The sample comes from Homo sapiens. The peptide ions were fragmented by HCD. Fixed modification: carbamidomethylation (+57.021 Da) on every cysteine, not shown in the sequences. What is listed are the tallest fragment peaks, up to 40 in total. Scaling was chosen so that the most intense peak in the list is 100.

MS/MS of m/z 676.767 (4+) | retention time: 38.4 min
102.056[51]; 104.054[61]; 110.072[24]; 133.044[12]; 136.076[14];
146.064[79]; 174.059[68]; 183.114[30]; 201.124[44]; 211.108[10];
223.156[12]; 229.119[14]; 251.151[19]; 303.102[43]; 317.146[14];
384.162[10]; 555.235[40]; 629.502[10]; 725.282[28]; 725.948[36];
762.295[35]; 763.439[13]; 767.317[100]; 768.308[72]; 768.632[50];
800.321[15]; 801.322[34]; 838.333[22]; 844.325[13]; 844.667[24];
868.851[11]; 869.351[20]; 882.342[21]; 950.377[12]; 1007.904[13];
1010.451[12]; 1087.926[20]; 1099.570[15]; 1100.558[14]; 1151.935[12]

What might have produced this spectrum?
[Acetyl]-MEVECNYHCYHEKDPDGCYR (firm)

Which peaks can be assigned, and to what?
102.056 imm E, 104.054 imm M, 110.072 imm H, 133.044 imm C(cam), 136.076 imm Y, 146.064 a1, 174.059 b1, 201.124 internal-EV-CO, 211.108 internal-EV-H2O, 229.119 internal-EV, 303.102 b2, 384.162 y6++, 555.235 y4, 725.282 y16+++, 767.317 y6, 800.321 y12++, 801.322 y18+++, 868.851 y13++, 869.351 y13++ iso1, 882.342 y7, 950.377 y14++, 1151.935 y17++